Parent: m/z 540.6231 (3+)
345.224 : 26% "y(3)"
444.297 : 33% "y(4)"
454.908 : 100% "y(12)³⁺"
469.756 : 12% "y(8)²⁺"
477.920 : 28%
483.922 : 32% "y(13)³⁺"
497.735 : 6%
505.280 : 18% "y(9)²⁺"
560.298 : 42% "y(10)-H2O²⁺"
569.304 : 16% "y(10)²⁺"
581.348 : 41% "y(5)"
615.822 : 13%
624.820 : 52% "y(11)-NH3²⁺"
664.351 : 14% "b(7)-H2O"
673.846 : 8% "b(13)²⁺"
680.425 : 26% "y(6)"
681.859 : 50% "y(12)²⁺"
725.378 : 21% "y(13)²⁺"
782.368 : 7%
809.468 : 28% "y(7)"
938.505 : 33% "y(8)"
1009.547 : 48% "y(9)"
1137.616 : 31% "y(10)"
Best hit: VASPQQAQ[Deamidated]EVHVAVR - 99%
Calculated mass: 1618.8427 Da
Precursor mass error: +2.9 ppm
Matched intensity: 92%
Protein match: Triosephosphate isomerase, chloroplastic (TIM, Q9SKP6)
Position in protein: 235-249
Taxon: Arabidopsis thaliana
Observed mass: 1618.847 Da
Order not fixed by the main ion series: V1-A2, P4-Q5, V14-R15

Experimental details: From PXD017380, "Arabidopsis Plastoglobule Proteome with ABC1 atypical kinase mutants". The sample derives from Arabidopsis thaliana. Proteins were digested with trypsin. Data acquired on Q Exactive.